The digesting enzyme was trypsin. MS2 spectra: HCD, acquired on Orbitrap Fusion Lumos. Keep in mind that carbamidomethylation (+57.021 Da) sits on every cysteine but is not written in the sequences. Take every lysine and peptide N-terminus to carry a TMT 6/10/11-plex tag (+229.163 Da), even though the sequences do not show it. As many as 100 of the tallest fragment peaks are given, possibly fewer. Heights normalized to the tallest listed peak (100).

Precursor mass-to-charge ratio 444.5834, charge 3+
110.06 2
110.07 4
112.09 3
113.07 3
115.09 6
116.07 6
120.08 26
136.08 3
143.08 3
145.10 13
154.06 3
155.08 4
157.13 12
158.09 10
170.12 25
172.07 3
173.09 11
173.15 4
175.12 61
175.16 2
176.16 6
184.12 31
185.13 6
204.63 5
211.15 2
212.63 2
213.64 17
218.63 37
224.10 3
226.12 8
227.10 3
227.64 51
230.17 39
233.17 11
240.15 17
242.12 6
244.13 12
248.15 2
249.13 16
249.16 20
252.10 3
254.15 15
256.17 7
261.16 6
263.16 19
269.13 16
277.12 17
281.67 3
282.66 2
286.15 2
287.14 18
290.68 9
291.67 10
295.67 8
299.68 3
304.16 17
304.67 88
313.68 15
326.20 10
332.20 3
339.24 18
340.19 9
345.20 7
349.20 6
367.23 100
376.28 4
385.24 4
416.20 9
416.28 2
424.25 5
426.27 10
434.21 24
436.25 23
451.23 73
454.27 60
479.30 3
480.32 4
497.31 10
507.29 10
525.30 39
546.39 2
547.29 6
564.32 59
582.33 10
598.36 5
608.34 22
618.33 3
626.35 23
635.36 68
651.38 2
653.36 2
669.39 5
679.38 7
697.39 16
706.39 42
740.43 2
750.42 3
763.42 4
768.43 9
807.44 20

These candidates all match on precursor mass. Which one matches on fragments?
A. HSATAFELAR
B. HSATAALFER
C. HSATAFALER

HSATAALFER, choice B. Counting the matched b and y ions gives 14 for A, 20 for B and 15 for C.

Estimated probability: 99%
Peak labels: 175.12 is y1 | 304.16 is y2 | 451.23 is y3 | 226.12 is y3++ | 564.32 is y4 | 282.66 is y4++ | 635.36 is y5 | 706.39 is y6 | 807.44 is y7 | 367.23 is b1 | 184.12 is b1++ | 454.27 is b2 | 227.64 is b2++ | 525.30 is b3 | 263.16 is b3++ | 626.35 is b4 | 313.68 is b4++ | 697.39 is b5 | 349.20 is b5++ | 768.43 is b6 | 158.09 is y1-NH3 | 286.15 is y2-H2O | 287.14 is y2-NH3 | 434.21 is y3-NH3 | 547.29 is y4-NH3 | 618.33 is y5-NH3 | 436.25 is b2-H2O | 218.63 is b2-H2O++ | 507.29 is b3-H2O | 254.15 is b3-H2O++ | 608.34 is b4-H2O | 304.67 is b4-H2O++ | 679.38 is b5-H2O | 340.19 is b5-H2O++ | 750.42 is b6-H2O | 339.24 is a1 | 426.27 is a2 | 497.31 is a3 | 598.36 is a4 | 669.39 is a5 | 740.43 is a6 | 115.09 is AA-CO internal | 143.08 is AA internal | 145.10 is AT-CO internal | 155.08 is AT-H2O internal | 157.13 is AL-CO internal | 173.09 is AT internal | 185.13 is AL internal | 233.17 is LF-CO internal | 244.13 is ATA internal | 249.13 is FE-CO internal | 256.17 is AAL internal | 261.16 is LF internal | 277.12 is FE internal | 332.20 is ALF internal | 110.07 is Imm-H | 112.09 is Imm-R-NH3 | 120.08 is Imm-F | 230.17 is tag ion